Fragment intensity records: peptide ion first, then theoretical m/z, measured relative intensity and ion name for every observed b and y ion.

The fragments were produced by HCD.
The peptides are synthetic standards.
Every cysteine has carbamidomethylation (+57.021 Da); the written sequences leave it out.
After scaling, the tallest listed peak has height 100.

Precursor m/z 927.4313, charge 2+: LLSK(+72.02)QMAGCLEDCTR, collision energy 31
(175.119 88.13) y1
(227.175 100.00) b2
(276.167 24.98) y2
(314.207 27.95) b3
(477.194 3.50) y7++
(514.324 30.35) b4
(770.831 18.60) y12++
(773.423 17.59) b6
(814.347 4.89) y13++
(1174.596 8.00) b10

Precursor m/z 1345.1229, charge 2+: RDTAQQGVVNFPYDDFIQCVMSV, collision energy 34
(205.118 7.67) y2
(336.159 8.70) y3
(444.220 9.45) b4
(572.279 17.83) b5
(700.337 20.92) b6
(757.359 12.63) b7
(856.427 45.29) b8
(955.496 47.63) b9
(1069.538 58.40) b10
(1216.607 100.00) b11
(1476.723 9.86) b13
(1706.777 11.79) b15

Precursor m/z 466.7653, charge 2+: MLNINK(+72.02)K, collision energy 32
(147.113 30.32) y1
(245.132 30.13) b2
(287.682 0.53) y4++
(344.703 0.73) y5++
(347.229 20.26) y2
(359.175 19.96) b3
(401.245 2.39) y6++
(461.272 37.16) y3
(574.356 31.32) y4
(688.399 100.00) y5
(786.418 0.33) b6
(801.483 34.64) y6

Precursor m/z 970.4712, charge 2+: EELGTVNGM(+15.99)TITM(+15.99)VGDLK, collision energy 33
(147.113 41.50) y1
(259.092 100.00) b2
(260.197 72.36) y2
(375.224 15.01) y3
(429.198 9.16) b4
(432.245 92.48) y4
(530.246 12.62) b5
(531.314 42.65) y5
(599.296 7.70) y11++
(629.314 7.87) b6
(678.349 31.03) y6
(779.397 94.92) y7
(892.481 32.96) y8
(993.529 39.26) y9
(1197.585 35.67) y11
(1311.628 56.88) y12
(1410.697 10.30) y13

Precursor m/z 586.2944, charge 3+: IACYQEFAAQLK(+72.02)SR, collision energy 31
(175.119 37.35) y1
(185.128 12.37) b2
(231.637 3.32) y3++
(262.151 37.94) y2
(288.179 13.84) y4++
(352.208 3.01) y5++
(387.727 8.54) y6++
(423.246 1.48) y7++
(462.267 88.67) y3
(561.301 2.87) y9++
(575.351 100.00) y4
(703.410 60.79) y5
(774.447 63.04) y6
(845.484 39.94) y7
(912.392 1.09) b7
(983.429 4.82) b8
(992.552 17.11) y8
(1121.595 3.49) y9
(1182.525 0.21) b10
(1249.654 3.22) y10
(1412.717 0.33) y11

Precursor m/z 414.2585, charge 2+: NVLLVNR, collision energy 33
(175.119 37.43) y1
(214.119 26.51) b2
(289.162 5.28) y2
(327.203 8.15) b3
(388.230 25.02) y3
(501.314 49.88) y4
(614.398 100.00) y5